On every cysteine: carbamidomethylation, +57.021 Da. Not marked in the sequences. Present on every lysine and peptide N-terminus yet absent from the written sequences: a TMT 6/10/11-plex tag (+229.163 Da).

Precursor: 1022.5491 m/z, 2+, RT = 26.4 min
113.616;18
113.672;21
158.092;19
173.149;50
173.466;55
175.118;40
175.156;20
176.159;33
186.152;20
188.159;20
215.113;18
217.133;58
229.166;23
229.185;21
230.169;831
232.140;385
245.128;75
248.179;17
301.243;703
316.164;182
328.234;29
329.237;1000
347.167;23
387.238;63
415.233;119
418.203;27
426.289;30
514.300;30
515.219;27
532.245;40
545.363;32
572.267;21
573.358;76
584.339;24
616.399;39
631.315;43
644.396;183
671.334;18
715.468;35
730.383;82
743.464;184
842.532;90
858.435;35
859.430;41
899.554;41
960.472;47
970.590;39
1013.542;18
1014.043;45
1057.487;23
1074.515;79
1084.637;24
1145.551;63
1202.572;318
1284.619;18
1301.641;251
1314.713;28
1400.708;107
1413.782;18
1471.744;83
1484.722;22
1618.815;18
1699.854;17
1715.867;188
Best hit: VPFAVVGANTEVVNADGR
Certainty: 99%
Also possible: none
PTMs: only the fixed ones | Theoretical neutral mass: 2043.0952 Da | Bond coverage: 17 of 17 | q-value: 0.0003 | Organism: Chaetomium thermophilum | Precursor neutral mass: 2043.084 Da
Interpreted peaks: [(175.12, "y_1 +R"), (232.14, "y_2 +G"), (347.17, "y_3 +D"), (418.20, "y_4 +A"), (532.25, "y_5 +N"), (631.32, "y_6 +V"), (730.38, "y_7 +V"), (859.43, "y_8 +E"), (960.47, "y_9 +T"), (1074.52, "y_10 +N"), (1145.55, "y_11 +A"), (1202.57, "y_12 +G"), (1301.64, "y_13 +V"), (1400.71, "y_14 +V"), (1471.74, "y_15 +A"), (1618.82, "y_16 +F"), (1715.87, "y_17 +P"), (858.44, "y_17^2+"), (329.24, "b_1 +V"), (426.29, "b_2 +P"), (573.36, "b_3 +F"), (644.40, "b_4 +A"), (743.46, "b_5 +V"), (842.53, "b_6 +V"), (899.55, "b_7 +G"), (970.59, "b_8 +A"), (1084.64, "b_9 +N"), (1314.71, "b_11 +TE"), (1413.78, "b_12 +V"), (158.09, "y_1-NH3"), (215.11, "y_2-NH3"), (515.22, "y_5-NH3"), (1057.49, "y_10-NH3"), (1284.62, "y_13-NH3"), (301.24, "a_1"), (545.36, "a_3"), (616.40, "a_4"), (715.47, "a_5"), (1013.54, "prec-H2O^2+"), (1014.04, "prec-NH3^2+"), (217.13, "internal PF-CO"), (245.13, "internal PF"), (316.16, "internal PFA"), (415.23, "internal PFAV"), (514.30, "internal PFAVV"), (230.17, "cleaved tag")]

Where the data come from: This one is from Thermochaetoides thermophila. Sample conditions: strain: CGMCC 3.17990; material: mycelium; medium: CCM medium; time: 3 days growth; temperature: 30, 50 and 55 °C mixed in one TMT set; fraction: 7. The protease here was trypsin. Note that the data were acquired on Q Exactive Plus with HCD fragmentation.